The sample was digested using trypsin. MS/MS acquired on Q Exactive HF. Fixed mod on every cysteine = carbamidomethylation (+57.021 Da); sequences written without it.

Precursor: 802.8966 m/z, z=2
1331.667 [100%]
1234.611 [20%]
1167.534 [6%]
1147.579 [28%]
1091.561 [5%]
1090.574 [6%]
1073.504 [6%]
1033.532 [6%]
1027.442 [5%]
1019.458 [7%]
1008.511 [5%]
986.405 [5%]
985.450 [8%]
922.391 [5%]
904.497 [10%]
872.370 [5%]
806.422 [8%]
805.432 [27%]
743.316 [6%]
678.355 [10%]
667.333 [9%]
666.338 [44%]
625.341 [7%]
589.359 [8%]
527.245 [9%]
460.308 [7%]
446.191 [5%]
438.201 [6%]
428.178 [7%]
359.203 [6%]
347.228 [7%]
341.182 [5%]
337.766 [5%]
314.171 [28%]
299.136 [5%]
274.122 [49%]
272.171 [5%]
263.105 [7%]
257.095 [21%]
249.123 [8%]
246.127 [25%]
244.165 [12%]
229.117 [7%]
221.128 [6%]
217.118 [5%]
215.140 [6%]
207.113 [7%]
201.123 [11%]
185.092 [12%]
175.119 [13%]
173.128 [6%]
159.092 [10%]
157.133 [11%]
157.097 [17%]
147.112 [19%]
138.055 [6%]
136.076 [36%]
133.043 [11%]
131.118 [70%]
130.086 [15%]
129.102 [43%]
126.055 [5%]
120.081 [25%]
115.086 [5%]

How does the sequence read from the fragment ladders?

The 2+ precursor ion, m/z 802.8966, has neutral mass 1603.779 Da.

From the C-terminus, the y series, with water plus one proton (19.018) as its origin:
y1 147.112: +128.094 = K
y3 347.228: +200.116 = maybe L/I + S, or T + V; order not shown
y4 460.308: +113.080 = L/I
y5 589.359: +129.051 = E
y7 805.432: +216.073 = maybe D + T, or E + S; order not shown
y8 904.497: +99.065 = V
y9 1033.532: +129.035 = E
y 1147.579: +114.047 = a gap consistent with N, or G + G
y 1234.611: +87.032 = S
y 1331.667: +97.056 = P
What is left from the last y ion to MH+: 273.12 = maybe C(+57.02) + L/I, or S + W; order not shown

That gives [gap 273.12]PS[gap 114.047]EV[gap 216.073]EL[gap 200.116]K; these steps do not settle the rest. Any L could be I.

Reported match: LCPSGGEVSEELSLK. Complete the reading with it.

The gap of 273.12 is LC(+57.02), calculated 273.115.
The gap of 114.047 is GG, calculated 114.043.
The gap of 216.073 is SE, calculated 216.075.
The gap of 200.116 is SL, calculated 200.116.
The peptide's calculated mass is 1603.776 Da.

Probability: 99%
Fragment matches: 147.112 (y1 +K); 347.228 (y3 +SL); 460.308 (y4 +L); 589.359 (y5 +E); 805.432 (y7 +SE); 904.497 (y8 +V); 1033.532 (y9 +E); 1090.574 (y10 +G); 1147.579 (y11 +G); 1234.611 (y12 +S); 1331.667 (y13 +P); 666.338 (y13^2); 274.122 (b2 +LC); 129.102 (y1-H2O); 130.086 (y1-NH3); 246.127 (a2); 157.097 (internal-PS-CO); 173.128 (internal-LS-CO); 185.092 (internal-PS); 201.123 (internal-LS); 229.117 (internal-EV); 299.136 (internal-PSGG); 428.178 (internal-PSGGE); 527.245 (internal-PSGGEV); 133.043 (C(cam) immonium)